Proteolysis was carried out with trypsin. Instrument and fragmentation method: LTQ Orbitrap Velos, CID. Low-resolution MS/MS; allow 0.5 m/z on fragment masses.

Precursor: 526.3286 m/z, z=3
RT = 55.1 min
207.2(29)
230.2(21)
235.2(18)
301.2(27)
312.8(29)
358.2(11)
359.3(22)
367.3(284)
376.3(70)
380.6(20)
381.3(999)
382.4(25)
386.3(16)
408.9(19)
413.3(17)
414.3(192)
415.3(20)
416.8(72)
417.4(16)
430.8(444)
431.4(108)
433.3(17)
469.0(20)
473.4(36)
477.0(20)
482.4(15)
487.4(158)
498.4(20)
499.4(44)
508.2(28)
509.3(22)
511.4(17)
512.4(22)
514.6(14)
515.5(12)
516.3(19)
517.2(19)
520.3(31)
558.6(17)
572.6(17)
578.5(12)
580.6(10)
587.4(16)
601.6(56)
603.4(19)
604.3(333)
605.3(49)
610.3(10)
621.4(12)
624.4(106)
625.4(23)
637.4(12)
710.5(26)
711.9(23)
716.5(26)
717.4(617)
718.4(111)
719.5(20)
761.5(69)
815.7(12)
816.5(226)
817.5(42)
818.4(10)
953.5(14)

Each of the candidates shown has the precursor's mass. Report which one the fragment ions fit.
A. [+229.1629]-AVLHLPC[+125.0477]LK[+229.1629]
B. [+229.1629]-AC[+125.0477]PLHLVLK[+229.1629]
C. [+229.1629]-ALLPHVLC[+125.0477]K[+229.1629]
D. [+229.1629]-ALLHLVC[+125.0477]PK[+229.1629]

C = [+229.1629]-ALLPHVLC[+125.0477]K[+229.1629].

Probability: 0.99
Peaks accounted for: 301.2 b1 | 312.8 b4^2 | 376.3 y1 | 381.3 b5^2 | 414.3 b2 | 415.3 b2+i | 430.8 b6^2 | 487.4 b7^2 | 499.4 a3 | 601.6 b8^2 | 604.3 y2 | 605.3 y2+i | 624.4 b4 | 625.4 b4+i | 717.4 y3 | 718.4 y3+i | 761.5 b5 | 816.5 y4 | 817.5 y4+i